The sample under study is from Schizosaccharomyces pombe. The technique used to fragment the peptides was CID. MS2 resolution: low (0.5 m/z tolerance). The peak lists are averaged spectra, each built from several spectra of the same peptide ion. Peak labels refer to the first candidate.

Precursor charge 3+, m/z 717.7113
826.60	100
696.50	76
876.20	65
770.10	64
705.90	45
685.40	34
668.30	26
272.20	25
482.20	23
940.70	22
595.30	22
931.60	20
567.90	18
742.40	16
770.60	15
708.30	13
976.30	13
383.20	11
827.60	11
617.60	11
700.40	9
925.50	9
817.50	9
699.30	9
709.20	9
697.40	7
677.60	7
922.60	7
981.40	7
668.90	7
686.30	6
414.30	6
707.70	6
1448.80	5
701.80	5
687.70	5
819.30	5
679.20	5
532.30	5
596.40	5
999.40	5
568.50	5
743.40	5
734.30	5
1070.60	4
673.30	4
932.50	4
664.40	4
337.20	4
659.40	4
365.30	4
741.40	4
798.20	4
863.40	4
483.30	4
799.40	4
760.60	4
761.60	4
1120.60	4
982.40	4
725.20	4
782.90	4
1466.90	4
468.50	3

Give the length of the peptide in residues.
20 amino acid residues.

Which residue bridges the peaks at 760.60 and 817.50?
Between the peaks lies a gap of 56.90, matching glycine (G), for which the residue mass is 57.02.

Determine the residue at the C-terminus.
Arginine [R].

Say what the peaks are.
272.20 (y(2)+) | 685.40 (y(6)+) | 468.50 (y(8)++) | 532.30 (y(9)++) | 567.90 (y(10)++) | 696.50 (y(13)++) | 770.10 (y(14)++) | 826.60 (y(15)++) | 876.20 (y(16)++) | 925.50 (y(17)++) | 976.30 (y(18)++) | 760.60 (b(7)+) | 817.50 (b(8)+) | 677.60 (b(13)++) | 1466.90 (b(14)+) | 940.70 (b(18)++) | 383.20 (b(4)-H2O+) | 482.20 (b(5)-H2O+) | 595.30 (b(6)-H2O+) | 742.40 (b(7)-H2O+) | 1070.60 (b(11)-H2O+) | 1448.80 (b(14)-H2O+) | 931.60 (b(18)-H2O++) | 617.60 (y(11)++ or y(17)+++) | 596.40 (b(6)-H2O+ 13C) | 686.30 (y(6)+ 13C) | 743.40 (b(7)-H2O+ 13C)

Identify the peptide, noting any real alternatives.
EATVVLFGTVAQHLPSNDPR, 99%

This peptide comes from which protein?
eIF-2-alpha kinase activator gcn1 (gcn1, Q10105), residues 1301 to 1320.

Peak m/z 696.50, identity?
m/z 696.50 corresponds to y(13)++, i.e. the last 13 residues (GTVAQHLPSNDPR), charge 2+.

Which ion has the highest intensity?
The ion y(15)++ gives the peak at m/z 826.60; it corresponds to the last 15 residues (LFGTVAQHLPSNDPR), charge 2+.

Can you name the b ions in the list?
b7, b8, b13, b14 and b18.